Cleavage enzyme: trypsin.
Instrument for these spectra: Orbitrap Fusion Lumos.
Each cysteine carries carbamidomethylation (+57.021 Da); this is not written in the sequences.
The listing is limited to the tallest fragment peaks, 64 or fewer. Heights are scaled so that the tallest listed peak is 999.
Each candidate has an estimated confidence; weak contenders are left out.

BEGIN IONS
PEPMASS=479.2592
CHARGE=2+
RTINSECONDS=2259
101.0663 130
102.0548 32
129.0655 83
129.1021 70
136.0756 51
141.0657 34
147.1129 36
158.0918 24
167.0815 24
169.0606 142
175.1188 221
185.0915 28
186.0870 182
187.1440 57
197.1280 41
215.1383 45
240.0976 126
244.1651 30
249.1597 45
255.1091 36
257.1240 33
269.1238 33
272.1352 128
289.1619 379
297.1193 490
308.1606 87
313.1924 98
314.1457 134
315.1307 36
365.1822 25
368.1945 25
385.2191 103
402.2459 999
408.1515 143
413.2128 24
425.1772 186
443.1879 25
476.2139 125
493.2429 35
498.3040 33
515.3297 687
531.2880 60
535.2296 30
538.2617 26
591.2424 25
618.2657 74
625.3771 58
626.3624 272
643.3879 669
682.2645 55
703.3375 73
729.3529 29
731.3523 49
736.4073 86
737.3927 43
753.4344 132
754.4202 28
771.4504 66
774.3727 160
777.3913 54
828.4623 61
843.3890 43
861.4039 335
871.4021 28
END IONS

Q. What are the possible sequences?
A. {"EGQQILNR": 0.99}

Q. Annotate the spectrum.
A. 175.12: y1, 289.16: y2, 402.25: y3, 515.33: y4, 643.39: y5, 771.45: y6, 828.46: y7, 315.13: b3, 443.19: b4, 158.09: y1-NH3, 272.14: y2-NH3, 385.22: y3-NH3, 498.30: y4-NH3, 626.36: y5-NH3, 754.42: y6-NH3, 169.06: b2-H2O, 297.12: b3-H2O, 425.18: b4-H2O, 538.26: b5-H2O, 102.05: a1, 186.09: int(GQ), 257.12: int(QQ), 314.15: int(GQQ)